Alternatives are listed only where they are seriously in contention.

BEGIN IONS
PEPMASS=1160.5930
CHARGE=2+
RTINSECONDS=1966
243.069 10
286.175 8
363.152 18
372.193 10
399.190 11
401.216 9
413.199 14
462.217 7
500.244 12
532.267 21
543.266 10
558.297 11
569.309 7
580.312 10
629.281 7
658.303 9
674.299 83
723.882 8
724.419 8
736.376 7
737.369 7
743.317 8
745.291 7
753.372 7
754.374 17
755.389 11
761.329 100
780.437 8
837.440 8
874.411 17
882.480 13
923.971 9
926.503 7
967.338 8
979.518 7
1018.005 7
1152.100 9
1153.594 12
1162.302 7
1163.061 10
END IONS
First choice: IATPANWKPGDPVVISPDVTNE
Probability: 90%
Not ruled out: n/a
Elemental formula: C104H162N26O34 | Theoretical neutral mass: 2319.1747 Da | Matched intensity: 61% | Bonds covered: 9 of 21 | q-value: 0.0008 | Source protein: Peroxiredoxin (LOC101507526, A0A1S2YGY5) | Residues: 170-191 | Measured neutral mass: 2319.171 Da | Cleavage: one end was not made by the enzyme
Fragment annotation: y3 363.152; y4 462.217; y6 674.299; y7 761.329; y8 874.411; y19^2 1018.005; b3 286.175; b7 754.374; b8 882.480; b9 979.518; b14^2 723.882; b15^2 780.437; y7-H2O 743.317; b7-H2O 736.376; b7-NH3 737.369; parent-NH3^2 1152.100; int. ISPD 413.199

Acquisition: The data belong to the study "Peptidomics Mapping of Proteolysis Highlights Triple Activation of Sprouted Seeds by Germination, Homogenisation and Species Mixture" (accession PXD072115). Endogenous peptides loaded on EvoTips; EvoSep One 30 samples-per-day method on a C18 Endurance column (15 cm), 44 min gradient; timsTOF Pro positive mode with TIMS and PASEF data-dependent acquisition, m/z 100-1700. MS instrument: timsTOF Pro.